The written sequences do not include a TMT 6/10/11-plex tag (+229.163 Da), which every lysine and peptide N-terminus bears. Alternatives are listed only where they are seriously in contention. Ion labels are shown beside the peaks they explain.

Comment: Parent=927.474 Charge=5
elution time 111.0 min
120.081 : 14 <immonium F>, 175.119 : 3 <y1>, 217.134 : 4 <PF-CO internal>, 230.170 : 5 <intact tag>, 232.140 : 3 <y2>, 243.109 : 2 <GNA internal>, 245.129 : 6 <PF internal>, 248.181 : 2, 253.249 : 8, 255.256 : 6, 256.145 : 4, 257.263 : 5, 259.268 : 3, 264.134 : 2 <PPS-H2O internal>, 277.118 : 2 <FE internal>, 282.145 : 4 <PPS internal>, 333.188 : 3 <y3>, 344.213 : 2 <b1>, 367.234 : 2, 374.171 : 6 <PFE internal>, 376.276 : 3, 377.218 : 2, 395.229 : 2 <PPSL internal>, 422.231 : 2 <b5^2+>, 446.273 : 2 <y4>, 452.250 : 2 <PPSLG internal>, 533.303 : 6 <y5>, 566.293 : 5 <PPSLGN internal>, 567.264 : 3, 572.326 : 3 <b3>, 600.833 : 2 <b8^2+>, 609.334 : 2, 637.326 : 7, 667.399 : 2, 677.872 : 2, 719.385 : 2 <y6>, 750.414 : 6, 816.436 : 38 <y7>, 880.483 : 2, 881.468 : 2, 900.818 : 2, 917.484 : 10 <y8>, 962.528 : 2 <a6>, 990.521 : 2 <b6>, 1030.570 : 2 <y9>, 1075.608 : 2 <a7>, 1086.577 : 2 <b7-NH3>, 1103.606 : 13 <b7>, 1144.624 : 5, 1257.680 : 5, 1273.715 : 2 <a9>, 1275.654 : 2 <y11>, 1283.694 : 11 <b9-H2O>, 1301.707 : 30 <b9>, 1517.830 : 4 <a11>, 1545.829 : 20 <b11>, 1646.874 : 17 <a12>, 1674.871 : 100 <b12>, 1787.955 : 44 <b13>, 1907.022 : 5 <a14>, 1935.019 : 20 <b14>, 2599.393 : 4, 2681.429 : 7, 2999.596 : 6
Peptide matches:
#1 NLDRDFLPTPFELFPPSLGNALMQATENMNLTPWSLTGR | 99%
Formula: C206[13C]4H323N52[15N]O61S2 | Matched intensity: 82% | Backbone bonds with an ion: 21 of 38 | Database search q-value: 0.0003 | Protein: SHSP domain-containing protein (KIW84_077034, A0A9D4VZS2) | Protein positions: 77-115 | Organism: Pisum sativum

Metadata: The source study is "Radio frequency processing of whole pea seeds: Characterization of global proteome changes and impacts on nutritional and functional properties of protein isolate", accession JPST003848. The analysed material came from Lathyrus oleraceus subsp. oleraceus. Sample conditions: material: seed protein isolate. Protease: trypsin. MS/MS acquired on Q Exactive.